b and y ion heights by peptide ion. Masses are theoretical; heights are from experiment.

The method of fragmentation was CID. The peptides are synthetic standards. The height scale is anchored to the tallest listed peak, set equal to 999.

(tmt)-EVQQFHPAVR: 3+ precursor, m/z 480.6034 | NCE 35
175.119 40 y_1+
221.642 20 y_4++
290.172 60 y_5++
345.224 20 y_3+
359.213 40 b_1+
363.706 20 y_6++
442.277 999 y_4+
458.281 130 b_2+
491.764 20 y_8++
499.766 180 b_6++
579.336 240 y_5+
583.811 50 b_8++
586.340 130 b_3+
633.346 90 b_9++
714.398 230 b_4+
726.405 70 y_6+
854.463 20 y_7+
861.467 270 b_5+
998.526 10 b_6+

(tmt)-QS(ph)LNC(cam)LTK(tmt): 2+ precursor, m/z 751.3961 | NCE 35
358.229 360 b_1+
376.276 400 y_1+
477.323 370 y_2+
525.227 90 b_2+
572.785 20 y_7++
590.407 220 y_3+
638.311 60 b_3+
864.481 649 y_5+
912.385 70 b_5+
977.565 999 y_6+
1025.469 100 b_6+
1126.516 40 b_7+
1144.563 160 y_7+

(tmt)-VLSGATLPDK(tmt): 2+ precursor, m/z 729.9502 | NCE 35
329.239 290 b_1+
376.276 919 y_1+
442.323 260 b_2+
491.303 30 y_2+
529.355 210 b_3+
586.376 140 b_4+
588.355 999 y_3+
657.413 260 b_5+
701.440 190 y_4+
758.461 330 b_6+
802.487 220 y_5+
871.545 529 b_7+
873.524 100 y_6+
930.546 220 y_7+
1017.578 310 y_8+
1083.625 689 b_9+
1130.662 350 y_9+

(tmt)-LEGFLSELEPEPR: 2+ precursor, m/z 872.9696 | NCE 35
272.172 679 y_2+
343.254 200 b_1+
401.214 10 y_3+
472.297 400 b_2+
498.267 999 y_4+
529.318 170 b_3+
535.280 20 y_9++
608.814 50 y_10++
627.310 70 y_5+
676.387 330 b_4+
740.394 350 y_6+
789.471 300 b_5+
876.503 80 b_6+
956.468 210 y_8+
1005.545 360 b_7+
1069.552 120 y_9+
1118.630 240 b_8+
1216.621 50 y_10+
1247.672 669 b_9+
1273.642 180 y_11+
1344.725 10 b_10+
1402.685 90 y_12+
1473.767 140 b_11+
1570.820 40 b_12+

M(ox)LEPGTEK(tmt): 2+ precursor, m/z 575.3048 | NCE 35
261.127 210 b_2+
376.276 90 y_1+
380.724 50 y_5++
390.169 579 b_3+
445.245 60 y_6++
487.222 20 b_4+
505.318 50 y_2+
544.244 100 b_5+
606.366 20 y_3+
645.291 20 b_6+
663.387 10 y_4+
760.440 999 y_5+
774.334 30 b_7+
889.483 60 y_6+

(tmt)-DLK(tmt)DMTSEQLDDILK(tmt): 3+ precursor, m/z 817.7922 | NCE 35
301.726 30 y_3++
345.197 130 b_1+
359.239 20 y_4++
376.276 380 y_1+
408.273 40 b_3++
416.753 20 y_5++
458.281 30 b_2+
465.787 819 b_4++
473.295 20 y_6++
489.360 400 y_2+
531.307 100 b_5++
581.831 140 b_6++
601.845 30 y_8++
602.444 430 y_3+
625.347 70 b_7++
645.361 20 y_9++
689.868 340 b_8++
695.885 60 y_10++
717.471 430 y_4+
753.897 709 b_9++
761.405 40 y_11++
818.919 40 y_12++
832.498 390 y_5+
867.953 609 b_11++
925.466 999 b_12++
930.566 110 b_4+
945.582 270 y_6+
982.008 569 b_13++
997.548 50 y_13++
1038.550 170 b_14++
1054.090 240 y_14++
1061.607 40 b_5+
1073.640 120 y_7+
1162.654 50 b_6+
1202.683 40 y_8+
1249.686 30 b_7+
1289.715 60 y_9+
1378.729 40 b_8+
1390.763 50 y_10+
1506.787 30 b_9+
1521.803 120 y_11+
1619.871 10 b_10+
1636.830 10 y_12+

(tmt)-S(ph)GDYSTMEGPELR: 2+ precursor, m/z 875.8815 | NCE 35
288.203 210 y_2+
397.169 80 b_1+
416.205 10 y_7++
417.246 20 y_3+
454.190 30 b_2+
466.729 20 y_8++
514.298 100 y_4+
569.217 370 b_3+
571.320 899 y_5+
649.290 999 y_11++
677.801 20 y_12++
700.362 170 y_6+
732.280 150 b_4+
819.312 150 b_5+
831.403 260 y_7+
932.451 180 y_8+
1019.483 140 y_9+
1051.401 40 b_7+
1180.443 450 b_8+
1182.546 789 y_10+
1237.465 70 b_9+
1297.573 40 y_11+
1354.594 240 y_12+
1463.560 110 b_11+
1576.644 100 b_12+

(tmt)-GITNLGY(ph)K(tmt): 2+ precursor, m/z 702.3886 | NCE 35
287.192 310 b_1+
376.276 280 y_1+
400.276 390 b_2+
452.231 20 y_5++
501.323 330 b_3+
502.754 70 y_6++
559.296 10 y_7++
615.366 829 b_4+
619.305 160 y_2+
676.327 999 y_3+
728.450 599 b_5+
785.472 170 b_6+
789.411 559 y_4+
903.454 380 y_5+
1004.502 809 y_6+
1028.502 160 b_7+
1117.586 130 y_7+

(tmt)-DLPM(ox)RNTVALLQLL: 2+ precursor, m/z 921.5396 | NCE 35
345.197 140 b_1+
373.245 10 y_3+
458.281 70 b_2+
486.329 10 y_4+
537.284 20 b_7++
555.334 10 b_3+
586.818 30 b_8++
599.413 10 y_5+
622.337 140 b_9++
670.450 20 y_6+
678.879 240 b_10++
735.421 400 b_11++
769.518 20 y_7+
799.450 999 b_12++
855.992 829 b_13++
858.471 20 b_5+
1073.561 10 b_7+
1140.710 20 y_10+
1172.630 80 b_8+
1243.667 70 b_9+
1356.751 100 b_10+
1384.798 70 y_12+
1469.835 100 b_11+
1497.882 80 y_13+
1597.893 10 b_12+

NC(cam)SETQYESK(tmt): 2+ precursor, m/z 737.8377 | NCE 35
275.081 290 b_2+
362.113 50 b_3+
376.276 360 y_1+
463.308 919 y_2+
491.155 210 b_4+
492.764 30 y_6++
557.285 50 y_7++
592.350 969 y_3+
600.801 60 y_8++
680.816 200 y_9++
720.262 999 b_6+
755.414 929 y_4+
883.325 569 b_7+
984.520 549 y_6+
1012.368 280 b_8+
1099.400 110 b_9+
1113.562 120 y_7+
1200.595 400 y_8+

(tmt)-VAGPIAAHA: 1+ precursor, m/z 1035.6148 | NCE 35
329.239 40 b_1+
369.188 10 y_4+
400.276 60 b_2+
457.297 100 b_3+
554.350 30 b_4+
579.325 60 y_6+
636.346 180 y_7+
667.434 370 b_5+
707.383 290 y_8+
738.471 749 b_6+
809.508 999 b_7+
946.567 819 b_8+

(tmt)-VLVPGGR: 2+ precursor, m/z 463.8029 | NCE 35
175.119 100 y_1+
329.239 340 b_1+
386.215 300 y_4+
442.323 480 b_2+
485.283 160 y_5+
541.391 999 b_3+
598.367 609 y_6+
695.465 80 b_5+
752.487 150 b_6+

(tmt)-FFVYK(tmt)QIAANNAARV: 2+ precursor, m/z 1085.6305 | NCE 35
377.239 120 b_1+
416.262 20 y_4+
514.286 10 y_10++
524.307 260 b_2+
530.305 50 y_5+
623.375 230 b_3+
644.347 60 y_6+
692.915 130 y_11++
715.385 150 y_7+
728.442 110 b_8++
763.960 70 b_9++
774.446 150 y_12++
786.439 380 b_4+
820.982 70 b_10++
823.981 80 y_13++
878.003 200 b_11++
897.515 170 y_14++
899.506 210 y_9+
913.522 210 b_12++
949.040 150 b_13++
1027.564 999 y_10+
1143.697 220 b_5+
1271.755 300 b_6+
1384.839 440 b_7+
1455.876 210 b_8+
1526.914 90 b_9+
1547.885 320 y_12+
1640.956 50 b_10+
1646.954 130 y_13+
1754.999 30 b_11+
1794.022 120 y_14+
1826.036 20 b_12+
1897.074 30 b_13+

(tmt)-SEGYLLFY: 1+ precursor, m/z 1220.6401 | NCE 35
446.245 60 b_2+
503.266 70 b_3+
666.330 360 b_4+
779.414 659 b_5+
892.498 999 b_6+
1039.566 789 b_7+